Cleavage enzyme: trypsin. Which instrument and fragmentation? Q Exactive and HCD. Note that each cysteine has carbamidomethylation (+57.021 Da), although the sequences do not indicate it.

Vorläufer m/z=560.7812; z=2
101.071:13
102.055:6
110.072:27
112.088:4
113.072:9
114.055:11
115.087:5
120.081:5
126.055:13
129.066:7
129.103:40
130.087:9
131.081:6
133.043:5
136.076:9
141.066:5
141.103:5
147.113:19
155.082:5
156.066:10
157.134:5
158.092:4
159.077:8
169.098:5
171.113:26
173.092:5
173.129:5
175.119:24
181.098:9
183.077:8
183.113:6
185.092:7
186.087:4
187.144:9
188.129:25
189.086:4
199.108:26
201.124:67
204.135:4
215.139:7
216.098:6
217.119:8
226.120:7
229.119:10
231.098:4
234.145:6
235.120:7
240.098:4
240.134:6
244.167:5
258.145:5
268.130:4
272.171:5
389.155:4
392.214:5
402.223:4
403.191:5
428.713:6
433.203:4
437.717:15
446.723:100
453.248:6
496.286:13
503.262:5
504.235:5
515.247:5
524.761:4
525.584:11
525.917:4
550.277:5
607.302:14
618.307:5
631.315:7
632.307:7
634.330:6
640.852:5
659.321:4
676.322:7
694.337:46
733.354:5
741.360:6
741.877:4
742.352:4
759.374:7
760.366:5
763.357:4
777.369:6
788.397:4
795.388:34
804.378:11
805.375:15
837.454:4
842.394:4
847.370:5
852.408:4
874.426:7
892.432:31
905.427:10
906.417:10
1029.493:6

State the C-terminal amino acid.
It is lysine (K).

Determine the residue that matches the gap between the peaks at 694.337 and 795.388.
Spacing 101.051 -> threonine (T), residue mass 101.048.

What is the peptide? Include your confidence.
DLPTSGSASASK
Probability: 99%

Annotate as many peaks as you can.
147.11 [y1 +K], 234.15 [y2 +S], 392.21 [y4 +SA], 550.28 [y6 +SA], 607.30 [y7 +G], 694.34 [y8 +S], 795.39 [y9 +T], 892.43 [y10 +P], 446.72 [y10²⁺], 503.26 [y11²⁺ +L], 229.12 [b2 +DL], 129.10 [y1-H2O], 130.09 [y1-NH3], 217.12 [y2-NH3], 676.32 [y8-H2O], 777.37 [y9-H2O], 874.43 [y10-H2O], 437.72 [y10-H2O²⁺], 201.12 [a2], 216.10 [int. GSA]